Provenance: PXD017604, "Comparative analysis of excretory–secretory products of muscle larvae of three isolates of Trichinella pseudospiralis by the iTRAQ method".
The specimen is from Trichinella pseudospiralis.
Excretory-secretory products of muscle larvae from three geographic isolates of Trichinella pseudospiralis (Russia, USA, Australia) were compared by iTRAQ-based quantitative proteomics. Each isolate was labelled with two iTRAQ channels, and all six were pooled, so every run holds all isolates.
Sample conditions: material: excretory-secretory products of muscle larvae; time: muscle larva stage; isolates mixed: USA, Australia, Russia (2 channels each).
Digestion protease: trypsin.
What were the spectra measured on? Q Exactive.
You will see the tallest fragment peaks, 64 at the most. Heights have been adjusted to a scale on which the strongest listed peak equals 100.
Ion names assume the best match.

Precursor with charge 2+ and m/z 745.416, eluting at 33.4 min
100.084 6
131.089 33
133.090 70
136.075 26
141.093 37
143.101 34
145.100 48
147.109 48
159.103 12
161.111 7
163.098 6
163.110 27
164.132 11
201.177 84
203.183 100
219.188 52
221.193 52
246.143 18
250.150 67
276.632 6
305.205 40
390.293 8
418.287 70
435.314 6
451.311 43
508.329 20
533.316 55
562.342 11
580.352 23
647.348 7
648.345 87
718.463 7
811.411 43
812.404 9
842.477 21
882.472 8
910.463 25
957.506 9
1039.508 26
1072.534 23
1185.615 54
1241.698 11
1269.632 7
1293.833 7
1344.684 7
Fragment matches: 648.345 = b3 | 418.287 = b1 | 533.316 = b2 | 811.411 = b4 | 451.311 = y1 | 136.075 = Imm-Y | 1039.508 = b6 | 910.463 = b5 | 1072.534 = y6 | 580.352 = y2 | 842.477 = y4 | 562.342 = y2-18 | 957.506 = y5 | 882.472 = a5 | 390.293 = a1
Putative peptide: (itraq8)-IN(deam)DYVEK(itraq8)
Confidence in the match: very high
Mods: an iTRAQ 8-plex tag on the N-terminus, deamidation on N2 and an iTRAQ 8-plex tag on K7; Formula: C53[13C]14H108N14[15N]2O21; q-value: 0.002; Stretches of unproven order: none